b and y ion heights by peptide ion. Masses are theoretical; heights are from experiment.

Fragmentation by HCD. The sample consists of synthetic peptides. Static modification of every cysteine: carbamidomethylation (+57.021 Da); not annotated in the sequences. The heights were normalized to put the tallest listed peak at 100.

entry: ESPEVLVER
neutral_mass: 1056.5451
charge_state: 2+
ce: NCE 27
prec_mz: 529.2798
mass_to_charge: [841.48, 744.43, 615.38, 516.31, 464.76, 421.24, 403.23, 304.16, 217.08, 175.12]
int: [11, 5, 14, 24, 3, 100, 12, 5, 3, 2]
ion: ["y7", "y6", "y5", "y4", "y8++", "y7++", "y3", "y2", "b2", "y1"]

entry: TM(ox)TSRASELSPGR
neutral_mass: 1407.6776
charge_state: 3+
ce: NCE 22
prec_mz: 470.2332
mass_to_charge: [880.38, 658.35, 654.32, 580.80, 540.75, 530.28, 529.31, 497.24, 440.70, 416.23, 376.17, 329.19, 249.09]
int: [6, 3, 11, 100, 6, 9, 11, 9, 11, 20, 3, 14, 14]
ion: ["b8", "y6", "y12++", "y11++", "b10++", "y10++", "y5", "b9++", "b8++", "y4", "b7++", "y3", "b2"]

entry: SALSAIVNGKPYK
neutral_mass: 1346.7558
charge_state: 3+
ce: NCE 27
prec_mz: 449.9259
mass_to_charge: [1076.61, 989.58, 918.54, 805.46, 706.39, 630.87, 601.33, 595.35, 592.35, 538.81, 495.29, 459.77, 407.23, 403.23, 353.70, 310.18, 272.16, 159.08, 147.11]
int: [5, 9, 16, 65, 51, 8, 3, 75, 17, 100, 41, 27, 27, 16, 4, 3, 51, 61, 16]
ion: ["y10", "y9", "y8", "y7", "y6", "y12++", "b12++", "y11++", "y5", "y10++", "y9++", "y8++", "y3", "y7++", "y6++", "y2", "b3", "b2", "y1"]

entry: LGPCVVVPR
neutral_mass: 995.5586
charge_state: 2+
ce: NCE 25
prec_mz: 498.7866
mass_to_charge: [883.48, 826.46, 729.41, 725.40, 626.33, 569.38, 527.26, 470.31, 442.24, 428.20, 413.73, 371.24, 365.21, 272.17, 171.11]
int: [3, 3, 5, 2, 2, 10, 3, 16, 20, 2, 100, 7, 1, 8, 2]
ion: ["y8", "y7", "y6", "b7", "b6", "y5", "b5", "y4", "y8++", "b4", "y7++", "y3", "y6++", "y2", "b2"]

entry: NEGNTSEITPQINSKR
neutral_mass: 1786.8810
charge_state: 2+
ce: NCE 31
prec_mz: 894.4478
mass_to_charge: [1544.80, 1487.78, 1373.74, 1272.69, 1185.66, 1056.62, 943.53, 842.48, 772.90, 732.28, 617.37, 516.20, 504.29, 415.16, 390.25, 301.11, 244.09, 175.12]
int: [10, 5, 15, 38, 30, 41, 67, 100, 10, 5, 6, 6, 11, 8, 6, 6, 20, 11]
ion: ["y14", "y13", "y12", "y11", "y10", "y9", "y8", "y7", "y14++", "b7", "y5", "b5", "y4", "b4", "y3", "b3", "b2", "y1"]

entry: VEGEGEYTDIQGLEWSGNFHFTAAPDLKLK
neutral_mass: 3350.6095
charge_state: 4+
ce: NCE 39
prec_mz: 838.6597
mass_to_charge: [1645.87, 1278.55, 1240.70, 1103.65, 1093.47, 980.38, 956.58, 916.48, 865.36, 855.53, 823.44, 784.49, 779.92, 764.31, 713.46, 620.86, 616.40, 601.25, 501.38, 472.20, 415.18, 388.29, 286.14, 260.20, 229.12, 147.11]
int: [11, 10, 27, 52, 6, 58, 37, 16, 13, 25, 22, 25, 18, 22, 82, 8, 8, 37, 75, 9, 29, 48, 44, 68, 100, 43]
ion: ["y15", "b12", "y11", "y10", "b10", "b9", "y9", "y16++", "b8", "y8", "y15++", "y7", "y14++", "b7", "y6", "y11++", "y5", "b6", "y4", "b5", "b4", "y3", "b3", "y2", "b2", "y1"]